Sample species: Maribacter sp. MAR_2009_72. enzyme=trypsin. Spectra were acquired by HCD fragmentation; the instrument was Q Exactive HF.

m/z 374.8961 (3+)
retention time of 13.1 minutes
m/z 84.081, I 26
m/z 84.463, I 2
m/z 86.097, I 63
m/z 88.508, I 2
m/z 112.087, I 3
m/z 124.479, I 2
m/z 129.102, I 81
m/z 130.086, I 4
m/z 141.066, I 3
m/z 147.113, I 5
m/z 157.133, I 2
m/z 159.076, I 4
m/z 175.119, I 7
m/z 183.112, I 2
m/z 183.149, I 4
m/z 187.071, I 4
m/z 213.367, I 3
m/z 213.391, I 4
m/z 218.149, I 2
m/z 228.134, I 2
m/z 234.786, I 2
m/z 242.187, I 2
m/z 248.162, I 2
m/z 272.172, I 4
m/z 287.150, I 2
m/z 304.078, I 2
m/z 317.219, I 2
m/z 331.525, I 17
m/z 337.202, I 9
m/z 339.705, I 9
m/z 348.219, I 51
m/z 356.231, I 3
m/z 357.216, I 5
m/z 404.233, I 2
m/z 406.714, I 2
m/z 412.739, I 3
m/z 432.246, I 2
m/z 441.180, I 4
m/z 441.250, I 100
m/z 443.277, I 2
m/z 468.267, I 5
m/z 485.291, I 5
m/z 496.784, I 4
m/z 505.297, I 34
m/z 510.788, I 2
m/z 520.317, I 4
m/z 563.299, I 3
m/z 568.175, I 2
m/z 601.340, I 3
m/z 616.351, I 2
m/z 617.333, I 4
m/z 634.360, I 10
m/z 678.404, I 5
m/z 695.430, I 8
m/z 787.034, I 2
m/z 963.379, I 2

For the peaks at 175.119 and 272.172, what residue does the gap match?
Delta = 97.053; match: proline (P) (residue mass 97.053).

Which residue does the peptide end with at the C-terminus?
R (arginine).

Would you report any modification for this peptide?
None.

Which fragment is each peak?
m/z 175.119: y1
m/z 272.172: y2
m/z 485.291: y4
m/z 695.430: y6
m/z 348.219: y6++
m/z 412.739: y7++
m/z 441.250: y8++
m/z 505.297: y9++
m/z 337.202: y9+++
m/z 242.187: b2
m/z 468.267: y4-NH3
m/z 678.404: y6-NH3
m/z 339.705: y6-NH3++
m/z 432.246: y8-H2O++
m/z 496.784: y9-NH3++
m/z 159.076: internal GE-CO
m/z 187.071: internal GE
m/z 84.081: K-NH3 immonium
m/z 86.097: L/I immonium
m/z 112.087: R-NH3 immonium

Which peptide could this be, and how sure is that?
LKGEPIGRPR
How sure: very high